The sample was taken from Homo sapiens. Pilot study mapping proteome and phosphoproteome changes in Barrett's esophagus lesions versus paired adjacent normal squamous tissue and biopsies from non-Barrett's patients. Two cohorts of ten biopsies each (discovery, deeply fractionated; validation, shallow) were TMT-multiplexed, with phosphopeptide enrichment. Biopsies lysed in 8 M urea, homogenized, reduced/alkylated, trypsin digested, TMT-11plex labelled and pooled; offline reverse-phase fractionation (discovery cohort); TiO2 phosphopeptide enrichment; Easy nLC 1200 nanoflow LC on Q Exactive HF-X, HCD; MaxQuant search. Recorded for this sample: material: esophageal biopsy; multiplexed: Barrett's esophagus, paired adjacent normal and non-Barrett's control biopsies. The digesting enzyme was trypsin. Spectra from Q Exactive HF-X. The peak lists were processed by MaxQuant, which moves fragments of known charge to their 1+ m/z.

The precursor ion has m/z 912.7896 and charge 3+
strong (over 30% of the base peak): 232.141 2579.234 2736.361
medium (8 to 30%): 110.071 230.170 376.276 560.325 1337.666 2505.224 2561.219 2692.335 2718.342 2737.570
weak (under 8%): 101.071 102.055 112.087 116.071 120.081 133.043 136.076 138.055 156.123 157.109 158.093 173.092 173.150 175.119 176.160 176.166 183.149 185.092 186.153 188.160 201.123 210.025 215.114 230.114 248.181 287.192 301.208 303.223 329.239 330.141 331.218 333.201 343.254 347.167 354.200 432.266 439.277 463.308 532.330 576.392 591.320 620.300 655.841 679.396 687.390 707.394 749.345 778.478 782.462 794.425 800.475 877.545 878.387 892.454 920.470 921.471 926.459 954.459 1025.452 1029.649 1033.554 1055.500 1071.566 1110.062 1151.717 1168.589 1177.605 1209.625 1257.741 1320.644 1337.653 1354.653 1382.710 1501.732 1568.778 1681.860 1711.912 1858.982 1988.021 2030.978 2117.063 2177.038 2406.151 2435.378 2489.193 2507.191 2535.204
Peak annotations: y1 at 175.119, y2 at 232.141, y3 at 347.167, y6 at 620.300, y7 at 749.345, y8 at 878.387, y9 at 1025.452, y10 at 1382.710, y12 at 1568.778, y13 at 1681.860, y17 at 2177.038, y19 at 2406.151, b1 at 331.218, b2 at 432.266, b3 at 560.325, b4 at 707.394, b5 at 794.425, b6 at 954.459, b7 at 1055.500, b8 at 1168.589, b10 at 1354.653, b11 at 1711.912, b12 at 1858.982, b13 at 1988.021, b14 at 2117.063, b18 at 2505.224, y1-18 at 157.109, y1-17 at 158.093, y2-17 at 215.114, y3-17 at 330.141, a1 at 303.223, a3 at 532.330, a4 at 679.396, a6 at 926.459, parent at 2736.361, imm(Q) at 101.071, imm(E) at 102.055, imm(R-17) at 112.087, imm(F) at 120.081, imm(C(cam)) at 133.043, cleaved tag at 230.170
Candidate: (tmt)-TTQFSC(cam)TLGEK(tmt)FEETTADGR
Posterior probability: 99%
Modified residues: a TMT 6/10/11-plex tag on the N-terminus, carbamidomethylation on C6 and a TMT 6/10/11-plex tag on K11
Elemental formula: C111[13C]8H188N28[15N]2O41S
Error: -0.3 ppm
Share of listed intensity explained: 55%
Bonds covered: 16 of 19
Protein's organism: Homo sapiens
Residues whose order the peaks leave open: G9-E10, T15-A17